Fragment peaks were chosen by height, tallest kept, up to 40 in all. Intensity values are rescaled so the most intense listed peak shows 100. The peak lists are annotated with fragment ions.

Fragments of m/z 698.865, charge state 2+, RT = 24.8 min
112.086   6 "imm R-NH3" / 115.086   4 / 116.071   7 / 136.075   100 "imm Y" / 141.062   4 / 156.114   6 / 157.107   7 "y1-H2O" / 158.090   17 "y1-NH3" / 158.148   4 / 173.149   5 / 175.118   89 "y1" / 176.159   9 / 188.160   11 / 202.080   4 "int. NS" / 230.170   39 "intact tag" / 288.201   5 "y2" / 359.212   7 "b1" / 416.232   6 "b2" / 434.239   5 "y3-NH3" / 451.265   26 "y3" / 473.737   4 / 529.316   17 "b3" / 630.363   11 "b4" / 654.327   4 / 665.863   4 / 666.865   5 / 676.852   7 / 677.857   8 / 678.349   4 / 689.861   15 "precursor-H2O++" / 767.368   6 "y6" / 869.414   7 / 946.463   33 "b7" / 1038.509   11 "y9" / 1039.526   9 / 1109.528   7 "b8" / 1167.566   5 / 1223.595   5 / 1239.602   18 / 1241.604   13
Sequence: (tmt)-EGLTNSDYIR - 0.99
Formula: C57[13C]4H98N15[15N]O21
Matched intensity: 75%
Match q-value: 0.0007
Observed mass: 1395.715 Da
Order taken from the database: N5-D7

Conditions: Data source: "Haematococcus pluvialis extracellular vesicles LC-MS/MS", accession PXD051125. Experimental condition: organism: Haematococcus pluvialis; material: extracellular vesicles from culture medium; treatment: high light (350 µmol/m2/s) and sodium acetate (45 mM) stress; extract: exosome protein extraction kit, tryptic peptides; method: TMT labelling, HPLC fractionation, LC-MS/MS. Proteolysis: trypsin.